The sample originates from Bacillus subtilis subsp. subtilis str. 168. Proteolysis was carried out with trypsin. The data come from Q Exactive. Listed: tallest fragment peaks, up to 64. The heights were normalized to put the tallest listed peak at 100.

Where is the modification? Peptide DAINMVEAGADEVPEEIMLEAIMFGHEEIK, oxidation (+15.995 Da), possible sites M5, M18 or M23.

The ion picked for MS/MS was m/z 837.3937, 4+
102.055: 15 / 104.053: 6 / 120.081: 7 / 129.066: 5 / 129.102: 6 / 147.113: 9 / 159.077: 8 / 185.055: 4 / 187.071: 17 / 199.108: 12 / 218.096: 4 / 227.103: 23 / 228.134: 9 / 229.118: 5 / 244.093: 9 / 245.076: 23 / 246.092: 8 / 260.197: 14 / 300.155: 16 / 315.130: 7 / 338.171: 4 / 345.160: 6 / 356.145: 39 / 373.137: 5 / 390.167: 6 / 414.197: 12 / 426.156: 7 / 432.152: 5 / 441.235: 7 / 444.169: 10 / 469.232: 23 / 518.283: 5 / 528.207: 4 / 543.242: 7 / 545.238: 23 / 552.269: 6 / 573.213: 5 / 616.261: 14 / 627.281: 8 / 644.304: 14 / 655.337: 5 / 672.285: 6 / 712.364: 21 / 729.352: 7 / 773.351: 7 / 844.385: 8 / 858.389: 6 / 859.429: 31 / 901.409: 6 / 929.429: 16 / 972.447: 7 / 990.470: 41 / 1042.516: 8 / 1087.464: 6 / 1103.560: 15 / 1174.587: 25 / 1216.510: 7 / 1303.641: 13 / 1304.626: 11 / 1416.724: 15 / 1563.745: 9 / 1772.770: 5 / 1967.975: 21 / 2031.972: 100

y8 at 990.470, y10 at 1174.587 and y12 at 1416.724 will fit M18 but will not fit M23. Modification at M18 explains b5 at 545.238, b6 at 644.304 and y17 at 2031.972; modification at M5 does not. Answer: M18 (DAINMVEAGADEVPEEIM(ox)LEAIMFGHEEIK).

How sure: confident, 99%
Peak labels:
2031.972 → y17
990.470 → y8
356.145 → int(PEE)
859.429 → y7
1174.587 → y10
227.103 → int(PE)
469.232 → int(PEEI)
245.076 → int(DE)
545.238 → b5
1967.975 → y17-64
712.364 → y6
187.071 → b2
300.155 → b3
1416.724 → y12
1103.560 → y9
102.055 → imm. E
616.261 → int(PEEIM(ox))
644.304 → b6
260.197 → y2
1303.641 → y11
414.197 → b4
199.108 → int(PE-28)
244.093 → int(GAD)
228.134 → int(IN)
1563.745 → y13
147.113 → y1
246.092 → int(NM)
627.281 → b6-17
159.077 → a2
844.385 → b8
1216.510 → b12
315.130 → int(AGAD)
729.352 → int(PEEIM(ox)L)
773.351 → b7
120.081 → imm. F
972.447 → b10
345.160 → int(NMV)
390.167 → int(EIM(ox))
1087.464 → b11
901.409 → b9
129.102 → y1-18
104.053 → imm. M
518.283 → y4
373.137 → int(GADE)
129.066 → int(AG)
229.118 → int(VE)
655.337 → y5
218.096 → int(NM-28)
528.207 → b5-17